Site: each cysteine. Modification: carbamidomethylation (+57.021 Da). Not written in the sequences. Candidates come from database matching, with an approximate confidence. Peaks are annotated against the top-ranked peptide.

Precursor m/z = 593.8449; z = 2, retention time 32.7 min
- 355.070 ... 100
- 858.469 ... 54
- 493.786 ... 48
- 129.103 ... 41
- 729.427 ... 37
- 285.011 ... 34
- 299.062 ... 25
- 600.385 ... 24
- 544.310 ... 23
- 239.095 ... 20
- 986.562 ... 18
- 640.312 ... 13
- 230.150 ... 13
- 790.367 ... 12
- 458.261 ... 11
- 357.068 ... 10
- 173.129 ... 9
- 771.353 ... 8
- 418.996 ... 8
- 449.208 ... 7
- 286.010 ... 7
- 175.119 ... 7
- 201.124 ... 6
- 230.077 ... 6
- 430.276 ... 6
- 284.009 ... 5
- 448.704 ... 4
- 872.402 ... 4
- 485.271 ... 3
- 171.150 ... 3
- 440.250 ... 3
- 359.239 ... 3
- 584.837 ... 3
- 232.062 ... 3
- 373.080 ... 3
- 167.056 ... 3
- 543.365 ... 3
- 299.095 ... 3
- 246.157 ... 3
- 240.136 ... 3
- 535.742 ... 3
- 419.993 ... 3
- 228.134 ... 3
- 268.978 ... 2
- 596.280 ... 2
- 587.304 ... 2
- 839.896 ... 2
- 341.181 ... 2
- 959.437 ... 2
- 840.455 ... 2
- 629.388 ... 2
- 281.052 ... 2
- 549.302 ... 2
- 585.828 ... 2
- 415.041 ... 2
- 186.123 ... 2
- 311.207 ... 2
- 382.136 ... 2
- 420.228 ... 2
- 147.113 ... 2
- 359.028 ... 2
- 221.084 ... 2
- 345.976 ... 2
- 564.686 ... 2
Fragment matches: 173.129 [a2]; 175.119 [y1]; 201.124 [b2]; 230.150 [int TK]; 246.157 [y2]; 311.207 [b3-H2O]; 359.239 [y3]; 430.276 [y4]; 440.250 [b4-H2O]; 458.261 [b4]; 485.271 [y9-NH3++]; 493.786 [y9++]; 543.365 [y5]; 544.310 [y10++]; 584.837 [parent-H2O++]; 587.304 [b5]; 600.385 [y6]; 729.427 [y7]; 840.455 [y8-H2O]; 858.469 [y8]; 986.562 [y9]
Peptide matches:
  VTKEEGLALAR: secure
Mods: none
Elemental formula: C51H91N15O17
Theoretical neutral mass: 1185.6717 Da
Bonds covered: 10 of 10
Source protein: GTP-binding protein Rit1 (RIT1, Q92963)
Species: Homo sapiens
Precursor neutral mass: 1185.675 Da
Residues the ladder does not order: none

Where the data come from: Organism of origin: Homo sapiens. MS/MS fragmentation: HCD.